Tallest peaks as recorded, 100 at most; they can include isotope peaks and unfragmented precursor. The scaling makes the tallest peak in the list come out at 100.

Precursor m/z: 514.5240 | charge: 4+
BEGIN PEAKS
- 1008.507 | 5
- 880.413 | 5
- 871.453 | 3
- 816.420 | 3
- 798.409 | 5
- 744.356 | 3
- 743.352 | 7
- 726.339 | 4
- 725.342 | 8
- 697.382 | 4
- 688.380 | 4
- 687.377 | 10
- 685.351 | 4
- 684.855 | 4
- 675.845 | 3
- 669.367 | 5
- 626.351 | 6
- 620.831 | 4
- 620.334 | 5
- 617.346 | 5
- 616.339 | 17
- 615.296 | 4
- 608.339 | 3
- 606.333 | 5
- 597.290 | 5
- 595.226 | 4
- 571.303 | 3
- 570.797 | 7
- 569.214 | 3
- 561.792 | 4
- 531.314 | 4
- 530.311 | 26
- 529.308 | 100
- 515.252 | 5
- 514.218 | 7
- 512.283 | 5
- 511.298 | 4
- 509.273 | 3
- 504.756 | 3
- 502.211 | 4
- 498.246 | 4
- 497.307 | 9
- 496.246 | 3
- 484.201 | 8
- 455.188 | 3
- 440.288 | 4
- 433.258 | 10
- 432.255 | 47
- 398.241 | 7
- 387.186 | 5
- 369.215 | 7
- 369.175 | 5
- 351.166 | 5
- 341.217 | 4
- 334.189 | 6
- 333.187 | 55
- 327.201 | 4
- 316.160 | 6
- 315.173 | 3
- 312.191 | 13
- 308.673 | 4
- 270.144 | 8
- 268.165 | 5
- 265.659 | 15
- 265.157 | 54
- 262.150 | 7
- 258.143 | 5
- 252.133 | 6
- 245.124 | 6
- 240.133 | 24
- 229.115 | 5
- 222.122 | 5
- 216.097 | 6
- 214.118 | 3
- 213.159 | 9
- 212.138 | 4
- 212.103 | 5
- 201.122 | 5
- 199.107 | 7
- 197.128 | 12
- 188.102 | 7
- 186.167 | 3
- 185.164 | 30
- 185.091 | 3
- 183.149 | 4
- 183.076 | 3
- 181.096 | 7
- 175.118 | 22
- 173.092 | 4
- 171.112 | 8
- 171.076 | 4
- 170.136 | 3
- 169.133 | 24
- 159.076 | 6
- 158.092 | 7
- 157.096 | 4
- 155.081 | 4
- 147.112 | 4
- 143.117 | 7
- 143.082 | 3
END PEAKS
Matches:
  EKEDLQKPTAVEASPVASR, almost certain
Modified residues: none
Molecular formula: C87H147N25O32
Error: +1.2 ppm
Bond coverage: 15 of 18
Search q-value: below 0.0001
From protein: Uncharacterized protein (PTTT1_LOCUS4008, A0A8J9RZM0)
Protein positions: 17-35
Species: Phaeodactylum tricornutum
Precursor neutral mass: 2054.067 Da
Order taken from the database: E1-K2, P8-A10
Interpreted peaks: int. AV-CO = 143.117, int. TA-H2O = 155.081, y1-NH3 = 158.092, int. AS = 159.076, int. PV-CO = 169.133, int. PV-CO isotope = 170.136, int. AV = 171.112, int. TA = 173.092, y1 = 175.118, int. PT-H2O = 181.096, b3-H2O²⁺ = 185.091, int. PV = 197.128, int. PT = 199.107, int. DL-CO = 201.122, int. DL = 229.115, b2-H2O = 240.133, y2-NH3 = 245.124, int. PTA-H2O = 252.133, b2 = 258.143, y2 = 262.150, y5²⁺ = 265.157, y5²⁺ isotope = 265.659, int. PVA = 268.165, int. PTA = 270.144, y6²⁺ = 308.673, y3-H2O = 315.173, y3-NH3 = 316.160, int. KPT = 327.201, y3 = 333.187, y3 isotope = 334.189, b3-H2O = 369.175, int. PTAV = 369.215, b3 = 387.186, int. KPTA = 398.241, y4 = 432.255, y4 isotope = 433.258, b4-H2O = 484.201, b4 = 502.211, y5-H2O = 511.298, y5-NH3 = 512.283, y5 = 529.308, y5 isotope = 530.311, y5 2nd isotope = 531.314, b10-H2O²⁺ = 561.792, b10²⁺ = 570.797, b10²⁺ isotope = 571.303, b5-H2O = 597.290, b5 = 615.296, y6 = 616.339, y6 isotope = 617.346, b11²⁺ = 620.334, b11²⁺ isotope = 620.831, y7-H2O = 669.367, b12-H2O²⁺ = 675.845, b12²⁺ = 684.855, b12²⁺ isotope = 685.351, y7 = 687.377, y7 isotope = 688.380, b6-H2O = 725.342, b6-H2O isotope = 726.339, b6 = 743.352, b6 isotope = 744.356, y8-H2O = 798.409, y8 = 816.420, b7 = 871.453

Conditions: The sample was obtained from Phaeodactylum tricornutum. Recorded for this sample: material: cells. The digest was prepared with trypsin. Analysis was carried out on Q Exactive Plus.